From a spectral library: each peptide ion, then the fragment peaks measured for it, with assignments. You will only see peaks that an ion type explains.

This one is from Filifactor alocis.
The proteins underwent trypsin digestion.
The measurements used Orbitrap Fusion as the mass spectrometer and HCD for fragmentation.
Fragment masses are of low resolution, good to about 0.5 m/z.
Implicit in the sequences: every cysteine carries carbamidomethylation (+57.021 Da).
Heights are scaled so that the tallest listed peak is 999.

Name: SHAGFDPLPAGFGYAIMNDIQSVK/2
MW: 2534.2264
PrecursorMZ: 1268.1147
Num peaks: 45
225.1 275 b2
278.0 50 b3-H2O
296.2 170 b3
333.2 159 y3
353.2 75 b4
461.3 123 y4
472.2 82 a5
500.3 129 b5
574.3 170 y5
597.3 88 b6-H2O
615.3 999 b6
616.2 139 b6 iso1
689.3 70 y6
797.4 126 a8
803.4 114 y7
807.3 80 b8-H2O or y15^2+
825.3 619 b8
826.3 250 b8 iso1
855.8 60 y16^2+
934.5 160 y8
961.1 90 y18^2+
981.6 73 b19^2+
993.4 154 b10
994.3 52 b10 iso1
1022.6 61 a11
1047.6 111 y9
1050.3 85 b11
1051.1 57 b11 iso1
1118.5 133 y10
1119.5 62 y10 iso1
1156.4 92 y22^2+
1197.4 73 b12
1224.6 68 y23^2+
1259.3 168 precursor-H2O^2+
1338.6 116 y12
1339.5 49 y12 iso1
1417.6 57 b14
1485.6 53 y13
1542.6 138 y14
1543.5 72 y14 iso1
1601.7 62 b16
1602.6 59 b16 iso1
1613.6 59 y15
1710.7 476 y16
1711.7 316 y16 iso1
Conf.: 0.90

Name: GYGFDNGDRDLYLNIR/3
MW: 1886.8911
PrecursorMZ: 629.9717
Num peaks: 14
175.1 24 y1
193.0 338 a2
221.0 81 b2
278.0 43 b3
402.4 27 y3
618.2 56 y10^2+
624.2 45 precursor-H2O^3+
674.9 191 y11^2+
678.4 30 y5
732.5 198 y12^2+
791.4 29 y6
792.5 12 y6 iso1
806.0 181 y13^2+
834.5 999 y14^2+
Conf.: 0.99

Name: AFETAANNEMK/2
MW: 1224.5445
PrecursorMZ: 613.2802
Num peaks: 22
147.1 155 y1
191.0 999 a2
219.0 641 b2
320.1 61 a3
348.1 67 b3
449.2 84 b4
502.2 60 b5-H2O
521.2 194 y4
568.7 129 y10-H2O^2+
604.2 98 precursor-H2O^2+
635.3 225 y5
705.1 63 b7
706.2 549 y6
707.1 139 y6 iso1
777.2 434 y7
778.2 157 y7 iso1
878.3 569 y8
879.3 286 y8 iso1
989.3 123 y9-H2O
990.3 176 y9-NH3
1007.3 649 y9
1008.2 263 y9 iso1
Conf.: 0.99